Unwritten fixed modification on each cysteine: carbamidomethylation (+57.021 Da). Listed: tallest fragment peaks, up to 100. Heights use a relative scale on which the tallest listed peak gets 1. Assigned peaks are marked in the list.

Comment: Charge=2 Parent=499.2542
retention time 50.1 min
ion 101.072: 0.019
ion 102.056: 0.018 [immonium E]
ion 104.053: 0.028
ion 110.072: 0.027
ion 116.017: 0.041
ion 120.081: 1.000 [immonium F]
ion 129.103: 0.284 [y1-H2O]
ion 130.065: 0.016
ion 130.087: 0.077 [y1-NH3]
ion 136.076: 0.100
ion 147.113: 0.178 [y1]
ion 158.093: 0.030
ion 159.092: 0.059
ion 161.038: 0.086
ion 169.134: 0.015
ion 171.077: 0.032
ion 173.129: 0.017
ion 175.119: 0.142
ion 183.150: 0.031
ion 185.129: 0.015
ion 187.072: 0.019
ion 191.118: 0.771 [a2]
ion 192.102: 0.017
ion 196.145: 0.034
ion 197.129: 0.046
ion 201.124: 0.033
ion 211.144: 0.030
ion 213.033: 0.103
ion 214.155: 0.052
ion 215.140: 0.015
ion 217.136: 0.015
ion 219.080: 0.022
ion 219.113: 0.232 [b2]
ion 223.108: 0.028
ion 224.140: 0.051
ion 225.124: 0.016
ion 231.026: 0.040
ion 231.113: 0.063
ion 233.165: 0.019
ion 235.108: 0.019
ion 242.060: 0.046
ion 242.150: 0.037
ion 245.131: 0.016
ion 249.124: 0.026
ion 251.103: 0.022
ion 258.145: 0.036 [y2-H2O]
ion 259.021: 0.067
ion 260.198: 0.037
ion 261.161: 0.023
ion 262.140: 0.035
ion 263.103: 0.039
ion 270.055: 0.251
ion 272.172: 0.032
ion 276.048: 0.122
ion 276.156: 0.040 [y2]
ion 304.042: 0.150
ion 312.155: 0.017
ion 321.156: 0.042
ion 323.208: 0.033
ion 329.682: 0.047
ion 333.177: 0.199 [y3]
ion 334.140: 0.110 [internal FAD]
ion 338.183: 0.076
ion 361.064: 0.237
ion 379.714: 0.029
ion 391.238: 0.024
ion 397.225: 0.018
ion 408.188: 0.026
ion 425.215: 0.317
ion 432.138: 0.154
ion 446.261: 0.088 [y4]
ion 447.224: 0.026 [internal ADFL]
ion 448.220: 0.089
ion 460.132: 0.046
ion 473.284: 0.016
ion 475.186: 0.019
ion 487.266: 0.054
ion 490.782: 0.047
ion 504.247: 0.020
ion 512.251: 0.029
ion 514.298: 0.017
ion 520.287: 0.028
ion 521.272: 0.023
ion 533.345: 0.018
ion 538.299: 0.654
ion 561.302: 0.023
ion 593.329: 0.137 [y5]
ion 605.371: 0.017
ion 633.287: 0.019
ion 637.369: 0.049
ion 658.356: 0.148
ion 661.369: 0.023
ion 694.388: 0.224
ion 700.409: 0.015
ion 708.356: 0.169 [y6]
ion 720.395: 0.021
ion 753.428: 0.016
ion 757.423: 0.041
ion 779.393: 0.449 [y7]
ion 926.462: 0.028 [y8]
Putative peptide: AFADFLGEK (99%)
Theoretical neutral mass: 996.4916 Da
Mass error: +2.2 ppm

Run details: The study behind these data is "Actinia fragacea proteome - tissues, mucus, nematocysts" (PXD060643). The sample was sourced from Actinia fragacea. Sample details: extract: SDT buffer protein extract, trypsin digest. Protein digestion was performed with trypsin. Spectra were acquired by HCD fragmentation; the instrument was Q Exactive HF.